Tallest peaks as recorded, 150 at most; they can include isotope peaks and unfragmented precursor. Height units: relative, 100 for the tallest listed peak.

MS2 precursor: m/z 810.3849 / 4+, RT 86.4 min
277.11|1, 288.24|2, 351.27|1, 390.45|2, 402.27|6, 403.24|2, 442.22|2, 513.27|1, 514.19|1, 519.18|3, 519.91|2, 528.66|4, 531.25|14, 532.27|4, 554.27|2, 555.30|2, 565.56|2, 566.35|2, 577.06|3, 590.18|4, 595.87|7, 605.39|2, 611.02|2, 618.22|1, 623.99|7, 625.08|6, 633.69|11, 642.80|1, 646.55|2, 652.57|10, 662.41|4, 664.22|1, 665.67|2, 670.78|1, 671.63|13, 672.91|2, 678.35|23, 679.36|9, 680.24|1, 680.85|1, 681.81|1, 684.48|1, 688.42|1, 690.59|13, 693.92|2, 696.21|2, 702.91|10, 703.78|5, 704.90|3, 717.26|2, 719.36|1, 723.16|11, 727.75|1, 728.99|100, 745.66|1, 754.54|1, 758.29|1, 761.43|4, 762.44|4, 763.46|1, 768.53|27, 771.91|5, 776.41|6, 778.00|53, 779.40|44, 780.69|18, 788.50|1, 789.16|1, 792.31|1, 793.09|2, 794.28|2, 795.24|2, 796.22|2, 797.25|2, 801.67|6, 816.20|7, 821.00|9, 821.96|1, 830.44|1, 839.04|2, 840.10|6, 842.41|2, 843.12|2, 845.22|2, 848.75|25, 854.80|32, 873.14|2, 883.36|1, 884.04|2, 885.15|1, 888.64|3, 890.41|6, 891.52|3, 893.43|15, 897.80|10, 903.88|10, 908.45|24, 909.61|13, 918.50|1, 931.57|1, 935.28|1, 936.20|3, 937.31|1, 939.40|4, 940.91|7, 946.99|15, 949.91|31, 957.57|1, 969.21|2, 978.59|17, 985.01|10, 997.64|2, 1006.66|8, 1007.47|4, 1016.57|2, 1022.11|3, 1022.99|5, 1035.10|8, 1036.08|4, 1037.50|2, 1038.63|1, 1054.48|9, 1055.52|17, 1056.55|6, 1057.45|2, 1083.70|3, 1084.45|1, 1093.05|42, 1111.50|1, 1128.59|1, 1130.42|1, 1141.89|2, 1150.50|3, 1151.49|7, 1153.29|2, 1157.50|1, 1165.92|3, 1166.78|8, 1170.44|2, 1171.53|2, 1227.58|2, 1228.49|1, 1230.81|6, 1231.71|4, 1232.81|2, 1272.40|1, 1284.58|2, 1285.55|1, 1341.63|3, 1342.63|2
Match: [TMT6plex]-WSSWYN[Deamidated]GHRPEPGLGGGDFETFENLR, 0.98
Modifications: a TMT 6/10/11-plex tag on the N-terminus and deamidation on N6; Elemental formula: C144[13C]4H205N38[15N]O44; Explained intensity: 51%; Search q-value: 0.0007; Source protein: Mucin-5B (MUC5B, Q9HC84); Position in protein: 1340-1365; Observed mass: 3237.510 Da
Peak identities:
y3 402.27
y3 13C 403.24
y4 531.25
y4 13C 532.27
b15³⁺ 652.57
b16³⁺ or y12²⁺ 671.63
y5 678.35
y5 13C 679.36
b17³⁺ 690.59
b9²⁺ 702.91
b18³⁺ or y20³⁺ 728.99
y6-H2O 761.43
b4 776.41
b19³⁺ 778.00
y6 779.40
b20³⁺ 821.00
b21³⁺ 854.80
y7-H2O 890.41
y7 908.45
y7 13C 909.61
b5 939.40
b14²⁺ 949.91
b16²⁺ 1006.66
b17²⁺ 1035.10
b6 1054.48
y8 1055.52
y8 13C 1056.55
y21²⁺ 1150.50
y12 1341.63
y12 13C 1342.63

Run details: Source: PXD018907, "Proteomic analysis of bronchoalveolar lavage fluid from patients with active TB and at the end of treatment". Material from Homo sapiens was analysed. The proteins underwent trypsin digestion. Fragmentation: CID; instrument: Orbitrap Fusion Lumos. Low-resolution MS/MS; allow 0.5 m/z on fragment masses.